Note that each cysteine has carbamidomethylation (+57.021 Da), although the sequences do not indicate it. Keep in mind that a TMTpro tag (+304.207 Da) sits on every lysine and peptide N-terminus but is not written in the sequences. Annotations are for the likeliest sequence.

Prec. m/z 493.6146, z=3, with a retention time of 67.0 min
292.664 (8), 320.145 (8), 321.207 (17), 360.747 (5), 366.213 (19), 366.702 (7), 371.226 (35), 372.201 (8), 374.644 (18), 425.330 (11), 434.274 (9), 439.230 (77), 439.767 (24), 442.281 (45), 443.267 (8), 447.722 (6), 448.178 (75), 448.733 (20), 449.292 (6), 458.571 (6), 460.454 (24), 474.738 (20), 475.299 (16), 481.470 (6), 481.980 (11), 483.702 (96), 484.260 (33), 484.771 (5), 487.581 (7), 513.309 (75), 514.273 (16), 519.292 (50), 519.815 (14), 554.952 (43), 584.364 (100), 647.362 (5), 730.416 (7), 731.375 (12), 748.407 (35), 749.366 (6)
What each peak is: 371.23 y3; 442.28 y4; 513.31 y5; 584.36 y6; 366.21 y7 2+; 647.36 b3; 748.41 b4; 730.42 b4-H2O; 731.38 b4-NH3
Ranked matches: {"LDNTFAAAPVR": "99%"}
Modifications: only the fixed ones
Theoretical neutral mass: 1477.8214 Da
Mass error: +0.4 ppm
Intensity explained: 34%
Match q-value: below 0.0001
From protein: Acylhydrolase (KY5_6656c, A0A291QJN2)
Protein positions: 258-268
Protein's organism: Streptomyces formicae
Precursor neutral mass: 1477.822 Da
Order not fixed by the main ion series: L1-N3, P9-R11

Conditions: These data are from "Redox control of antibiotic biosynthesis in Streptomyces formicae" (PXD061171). The biological source of the sample is Streptomyces formicae. Experimental condition: material: whole-cell biomass; medium: SFM agar; time: 5 days growth. The sample was digested using trypsin. Acquisition details: instrument Orbitrap Eclipse, fragmentation CID.